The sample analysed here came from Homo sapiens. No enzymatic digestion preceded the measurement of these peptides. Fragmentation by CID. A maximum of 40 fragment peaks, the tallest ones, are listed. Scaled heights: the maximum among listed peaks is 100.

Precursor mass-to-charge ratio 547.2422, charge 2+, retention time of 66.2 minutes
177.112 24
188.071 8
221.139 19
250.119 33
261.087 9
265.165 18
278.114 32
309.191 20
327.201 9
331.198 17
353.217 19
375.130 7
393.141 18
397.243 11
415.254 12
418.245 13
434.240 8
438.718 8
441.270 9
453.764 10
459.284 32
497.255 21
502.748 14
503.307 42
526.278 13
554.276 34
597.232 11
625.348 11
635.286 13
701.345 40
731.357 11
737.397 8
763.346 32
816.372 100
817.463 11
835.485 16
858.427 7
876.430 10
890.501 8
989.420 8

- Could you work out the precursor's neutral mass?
  Neutral mass: 1092.470 Da; formula: (m/z − 1.00728) × 2.

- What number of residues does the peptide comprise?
  The peptide is 9 residues long.

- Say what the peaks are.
  497.255: y4, 554.276: y5, 701.345: y6, 816.372: y7, 278.114: b2, 393.141: b3, 597.232: b5, 261.087: b2-NH3, 375.130: b3-H2O, 250.119: a2

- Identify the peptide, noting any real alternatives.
  NYDFGPIHM
Est. probability: 99%
Other contenders: none close
Another precursor seems to contribute: MLQDFQIQA/2 at m/z 547.27, with 331.198: y3, 635.286: b5, 763.346: b6, 876.430: b7